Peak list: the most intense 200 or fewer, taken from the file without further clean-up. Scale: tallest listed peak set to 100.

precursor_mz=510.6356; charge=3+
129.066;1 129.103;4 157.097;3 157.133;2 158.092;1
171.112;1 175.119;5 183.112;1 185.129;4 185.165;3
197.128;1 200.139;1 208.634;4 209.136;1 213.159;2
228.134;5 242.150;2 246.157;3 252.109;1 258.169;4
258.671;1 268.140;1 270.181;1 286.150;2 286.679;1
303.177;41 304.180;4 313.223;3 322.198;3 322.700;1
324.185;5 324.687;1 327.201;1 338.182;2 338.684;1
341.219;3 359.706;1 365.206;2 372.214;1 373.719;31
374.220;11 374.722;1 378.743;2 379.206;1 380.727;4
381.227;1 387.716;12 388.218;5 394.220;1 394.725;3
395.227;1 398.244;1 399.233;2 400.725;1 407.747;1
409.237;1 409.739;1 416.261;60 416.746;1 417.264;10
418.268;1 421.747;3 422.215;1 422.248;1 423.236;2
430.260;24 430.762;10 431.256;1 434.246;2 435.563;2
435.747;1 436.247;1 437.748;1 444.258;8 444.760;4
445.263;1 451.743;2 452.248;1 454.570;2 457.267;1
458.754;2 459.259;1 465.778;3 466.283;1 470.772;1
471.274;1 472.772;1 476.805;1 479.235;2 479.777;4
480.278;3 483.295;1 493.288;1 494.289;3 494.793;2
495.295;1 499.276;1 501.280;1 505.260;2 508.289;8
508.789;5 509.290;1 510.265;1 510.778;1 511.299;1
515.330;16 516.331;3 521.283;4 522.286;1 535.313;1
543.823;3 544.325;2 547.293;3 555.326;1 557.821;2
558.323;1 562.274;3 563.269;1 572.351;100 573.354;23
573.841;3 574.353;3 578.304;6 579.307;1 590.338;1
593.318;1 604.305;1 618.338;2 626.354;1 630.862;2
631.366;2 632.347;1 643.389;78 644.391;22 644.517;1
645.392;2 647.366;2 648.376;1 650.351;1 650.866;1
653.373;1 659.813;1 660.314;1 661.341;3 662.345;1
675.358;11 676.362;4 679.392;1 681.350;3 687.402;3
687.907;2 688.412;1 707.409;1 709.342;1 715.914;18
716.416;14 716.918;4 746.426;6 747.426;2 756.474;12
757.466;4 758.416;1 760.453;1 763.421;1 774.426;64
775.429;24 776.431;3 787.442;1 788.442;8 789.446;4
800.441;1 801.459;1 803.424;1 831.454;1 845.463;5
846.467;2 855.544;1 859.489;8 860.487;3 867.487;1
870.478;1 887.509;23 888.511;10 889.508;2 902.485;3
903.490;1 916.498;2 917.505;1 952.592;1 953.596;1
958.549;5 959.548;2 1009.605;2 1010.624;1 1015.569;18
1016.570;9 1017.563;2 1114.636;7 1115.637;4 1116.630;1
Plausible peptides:
- VGINHGPVIAGVIGAR (near certain)
PTMs: none
Calculated mass: 1528.8838 Da
Cleavages seen: 15 of 15
Explained peaks: 175.119 = y1; 246.157 = y2; 303.177 = y3; 416.261 = y4; 208.634 = y4 2+; 515.330 = y5; 258.169 = y5 2+; 572.351 = y6; 286.679 = y6 2+; 643.389 = y7; 322.198 = y7 2+; 756.474 = y8; 378.743 = y8 2+; 855.544 = y9; 952.592 = y10; 476.805 = y10 2+; 573.841 = y12 2+; 630.862 = y13 2+; 687.402 = y14 2+; 715.914 = y15 2+; 157.097 = b2; 270.181 = b3; 521.283 = b5; 578.304 = b6; 675.358 = b7; 338.182 = b7 2+; 774.426 = b8; 387.716 = b8 2+; 887.509 = b9; 444.258 = b9 2+; 958.549 = b10; 479.777 = b10 2+; 1015.569 = b11; 508.289 = b11 2+; 1114.636 = b12; 557.821 = b12 2+; 158.092 = y1-NH3; 286.150 = y3-NH3; 399.233 = y4-NH3; 555.326 = y6-NH3; 707.409 = y15-NH3 2+; 379.206 = b8-NH3 2+; 870.478 = b9-NH3; 435.747 = b9-NH3 2+; 470.772 = b10-H2O 2+; 129.103 = a2; 493.288 = a5; 647.366 = a7; 746.426 = a8; 129.066 = AG internal; 157.133 = IA-CO internal; 171.112 = GI internal; 185.129 = IA internal; 185.165 = VI-CO internal; 197.128 = PV internal; 200.139 = IN-CO internal; 213.159 = VI internal; 228.134 = IN internal; 242.150 = IAG internal; 252.109 = NH internal; 327.201 = GVIG internal; 341.219 = VIAG internal; 422.215 = GINH internal; 209.136 = y4 2+ M+1; 258.671 = y5 2+ M+1; 304.180 = y3 M+1; 322.700 = y7 2+ M+1; 338.684 = b7 2+ M+1; 388.218 = b8 2+ M+1; 417.264 = y4 M+1; 418.268 = y4 M+2; 436.247 = b9-NH3 2+ M+1; 444.760 = b9 2+ M+1; 445.263 = b9 2+ M+2; 471.274 = b10-H2O 2+ M+1; 480.278 = b10 2+ M+1; 508.789 = b11 2+ M+1; 509.290 = b11 2+ M+2; 516.331 = y5 M+1; 522.286 = b5 M+1; 558.323 = b12 2+ M+1; 573.354 = y6 M+1; 574.353 = y6 M+2; 579.307 = b6 M+1; 631.366 = y13 2+ M+1; 644.391 = y7 M+1; 645.392 = y7 M+2; 676.362 = b7 M+1; 687.907 = y14 2+ M+1; 688.412 = y14 2+ M+2; 716.416 = y15 2+ M+1; 716.918 = y15 2+ M+2; 747.426 = a8 M+1; 775.429 = b8 M+1; 776.431 = b8 M+2; 888.511 = b9 M+1; 889.508 = b9 M+2; 953.596 = y10 M+1; 959.548 = b10 M+1; 1016.570 = b11 M+1; 1115.637 = b12 M+1

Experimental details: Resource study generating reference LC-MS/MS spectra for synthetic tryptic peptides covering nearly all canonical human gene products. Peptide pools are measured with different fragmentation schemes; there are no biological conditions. Precursors were fragmented using HCD. Origin: chemical peptide synthesis.